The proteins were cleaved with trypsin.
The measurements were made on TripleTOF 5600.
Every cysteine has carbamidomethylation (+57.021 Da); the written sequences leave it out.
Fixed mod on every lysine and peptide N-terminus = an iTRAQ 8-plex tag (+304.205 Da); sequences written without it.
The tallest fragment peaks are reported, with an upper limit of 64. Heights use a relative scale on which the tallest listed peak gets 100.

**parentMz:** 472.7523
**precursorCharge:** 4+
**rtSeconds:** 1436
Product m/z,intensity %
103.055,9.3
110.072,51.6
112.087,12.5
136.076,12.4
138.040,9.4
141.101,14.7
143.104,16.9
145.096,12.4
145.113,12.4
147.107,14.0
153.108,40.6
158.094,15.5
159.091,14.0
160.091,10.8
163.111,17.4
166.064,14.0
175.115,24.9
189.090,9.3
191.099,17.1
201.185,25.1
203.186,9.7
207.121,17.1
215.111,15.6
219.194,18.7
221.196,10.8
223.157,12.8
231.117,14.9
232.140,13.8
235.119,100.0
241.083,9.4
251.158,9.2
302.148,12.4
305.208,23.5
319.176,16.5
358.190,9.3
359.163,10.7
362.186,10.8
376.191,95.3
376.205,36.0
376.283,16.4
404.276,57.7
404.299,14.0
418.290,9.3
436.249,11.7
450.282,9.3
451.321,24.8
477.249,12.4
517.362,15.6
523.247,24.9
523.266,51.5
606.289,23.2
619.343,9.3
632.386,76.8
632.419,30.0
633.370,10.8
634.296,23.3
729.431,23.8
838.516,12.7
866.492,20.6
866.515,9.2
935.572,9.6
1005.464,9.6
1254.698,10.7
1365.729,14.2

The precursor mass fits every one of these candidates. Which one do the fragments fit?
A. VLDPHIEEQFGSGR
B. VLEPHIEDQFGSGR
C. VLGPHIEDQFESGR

It is A, VLDPHIEEQFGSGR.

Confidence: 99%
Fragment assignments: 235.119 -> PH internal | 376.191 -> y4 | 632.386 -> b3 | 404.276 -> b1 | 110.072 -> imm. H | 523.266 -> y5 | 175.115 -> y1 | 729.431 -> b4 | 305.208 -> tag ion | 634.296 -> y6-NH3 | 606.289 -> PHIEE internal | 207.121 -> PH-CO internal | 319.176 -> y3 | 376.283 -> a1 | 215.111 -> y2-NH3 | 517.362 -> b2 | 158.094 -> y1-NH3 | 1365.729 -> b9 | 232.140 -> y2 | 838.516 -> a5 | 112.087 -> imm. R-NH3 | 302.148 -> y3-NH3 | 477.249 -> PHIE internal | 160.091 -> y3 2+ | 359.163 -> y4-NH3 | 1005.464 -> y9-NH3 | 619.343 -> b8 2+ | 358.190 -> y4-H2O | 866.515 -> b5